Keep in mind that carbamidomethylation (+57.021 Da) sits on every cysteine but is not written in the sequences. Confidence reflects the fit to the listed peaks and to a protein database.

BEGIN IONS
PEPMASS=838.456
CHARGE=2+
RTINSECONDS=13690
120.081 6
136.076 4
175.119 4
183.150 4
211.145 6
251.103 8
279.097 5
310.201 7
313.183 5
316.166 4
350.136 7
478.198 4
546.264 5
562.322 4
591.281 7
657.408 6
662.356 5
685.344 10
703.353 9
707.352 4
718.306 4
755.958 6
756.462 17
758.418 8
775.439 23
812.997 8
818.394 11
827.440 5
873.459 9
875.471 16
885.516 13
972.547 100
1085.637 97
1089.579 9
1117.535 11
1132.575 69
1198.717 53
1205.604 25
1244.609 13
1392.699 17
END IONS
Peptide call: DYAQLISEVQLIQR
Estimated confidence: 99%
Modifications: none; Formula: C74H122N20O24; Calculated mass: 1674.8941 Da; Order taken from the database: D1-Y2, Q10-Q13
Peaks accounted for:
mz,ion
175.12,y(1)+
657.41,y(5)+
756.46,y(6)+
885.52,y(7)+
972.55,y(8)+
1085.64,y(9)+
1198.72,y(10)+
279.10,b(2)+
350.14,b(3)+
478.20,b(4)+
591.28,b(5)+
251.10,a(2)+
136.08,imm. Y

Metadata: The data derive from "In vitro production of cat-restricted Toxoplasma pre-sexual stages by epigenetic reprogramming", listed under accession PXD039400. Species listed for the study: Homo sapiens and Toxoplasma gondii RH. Sample details: strain: RH AP2XII-1 mAID / AP2XI-2 mAID; material: infected human foreskin fibroblast cells; genotype: AP2XII-1 and AP2XI-2 conditional double knockdown (auxin-inducible degron); treatment: indole-3-acetic acid (AP2 depletion); time: 48 h; medium: DMEM with 10% fetal bovine serum. The protease here was trypsin. For these measurements the instrument was Q Exactive HF.